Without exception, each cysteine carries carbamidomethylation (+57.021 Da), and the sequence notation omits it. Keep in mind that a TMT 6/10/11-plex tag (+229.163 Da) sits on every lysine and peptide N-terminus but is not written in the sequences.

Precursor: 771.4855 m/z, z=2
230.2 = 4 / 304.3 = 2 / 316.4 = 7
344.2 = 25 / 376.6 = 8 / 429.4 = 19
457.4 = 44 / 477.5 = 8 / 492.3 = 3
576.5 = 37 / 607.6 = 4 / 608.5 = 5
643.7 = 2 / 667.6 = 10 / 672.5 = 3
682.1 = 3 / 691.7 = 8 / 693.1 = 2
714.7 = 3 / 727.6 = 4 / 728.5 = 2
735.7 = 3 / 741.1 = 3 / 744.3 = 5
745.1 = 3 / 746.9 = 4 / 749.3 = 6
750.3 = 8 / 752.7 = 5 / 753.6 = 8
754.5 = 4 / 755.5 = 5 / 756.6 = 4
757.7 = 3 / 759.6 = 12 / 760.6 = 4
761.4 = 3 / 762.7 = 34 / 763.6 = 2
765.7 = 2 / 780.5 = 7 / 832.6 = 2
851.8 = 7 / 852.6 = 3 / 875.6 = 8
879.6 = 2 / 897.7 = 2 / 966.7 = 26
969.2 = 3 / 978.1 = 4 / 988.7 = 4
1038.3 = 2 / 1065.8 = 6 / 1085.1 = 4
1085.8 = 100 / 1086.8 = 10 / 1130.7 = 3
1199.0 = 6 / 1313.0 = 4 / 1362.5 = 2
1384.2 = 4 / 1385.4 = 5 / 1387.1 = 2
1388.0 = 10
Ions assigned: y7 (988.7), y8 (1085.8), y9^2+ (607.6), b2 (457.4), b4 (667.6), b5 (780.5), a2 (429.4), y8 isotope (1086.8)
Sequence: VQPLLISADK
Chance of being right: 0.95
Modifications: only the fixed ones; Theoretical neutral mass: 1540.9594 Da; Share of listed intensity explained: 36%; Cleavages seen: 5 of 9; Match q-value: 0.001; Order not shown by the fragments: I6-K10

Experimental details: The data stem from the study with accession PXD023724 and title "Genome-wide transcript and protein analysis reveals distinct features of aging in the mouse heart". This one is from Mus musculus. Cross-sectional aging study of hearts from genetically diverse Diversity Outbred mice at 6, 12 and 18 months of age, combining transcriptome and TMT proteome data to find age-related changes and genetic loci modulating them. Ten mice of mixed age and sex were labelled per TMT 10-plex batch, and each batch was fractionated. Recorded for this sample: strain: Diversity Outbred; material: heart; mixed in run: 10 mice of ages 6, 12 and 18 months, both sexes. Proteins were digested with trypsin. Fragmentation by CID; spectra measured on Orbitrap Fusion. Fragment tolerance: 0.5 m/z.